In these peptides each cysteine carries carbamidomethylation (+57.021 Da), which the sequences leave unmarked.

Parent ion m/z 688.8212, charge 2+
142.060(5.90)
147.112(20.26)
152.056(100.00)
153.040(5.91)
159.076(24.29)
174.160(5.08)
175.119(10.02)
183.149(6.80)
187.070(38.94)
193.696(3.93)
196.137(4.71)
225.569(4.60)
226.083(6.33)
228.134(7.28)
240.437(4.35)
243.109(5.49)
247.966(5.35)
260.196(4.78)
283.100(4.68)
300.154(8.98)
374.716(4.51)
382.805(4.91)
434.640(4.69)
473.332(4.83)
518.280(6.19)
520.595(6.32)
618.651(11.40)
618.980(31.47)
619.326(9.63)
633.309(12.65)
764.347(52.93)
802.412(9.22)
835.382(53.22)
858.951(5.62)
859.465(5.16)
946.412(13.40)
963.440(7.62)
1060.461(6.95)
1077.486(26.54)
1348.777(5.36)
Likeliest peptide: DALNQAMDEEIK - 99%
Mods: none; Bonds covered: 9 of 11; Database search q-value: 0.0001; Organism: Caenorhabditis elegans; Measured neutral mass: 1375.628 Da
Labelled peaks: 147.11 y1 | 159.08 a2 | 187.07 b2 | 228.13 int(LN) | 243.11 int(NQ) | 260.20 y2 | 300.15 b3 | 518.28 y4 | 633.31 y5 | 764.35 y6 | 835.38 y7 | 946.41 y8-NH3 | 963.44 y8 | 1060.46 y9-NH3 | 1077.49 y9

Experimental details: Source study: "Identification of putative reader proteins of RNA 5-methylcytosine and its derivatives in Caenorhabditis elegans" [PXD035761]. The sample under study is from Caenorhabditis elegans. RNA pulldown study to find proteins that read 5-methylcytosine (m5C) and its oxidised derivatives (hm5C, hm5Cm, f5C) in C. elegans. Biotinylated RNA baits carrying modified cytosines in single-strand, double-strand and loop contexts were incubated with whole-worm lysates from gravid adults, with beads-only and unmodified-C baits as controls, in biological triplicate. Enzyme used for proteolysis: trypsin. Instrument used: Q Exactive. Note that fragments of known charge are reported as if singly charged.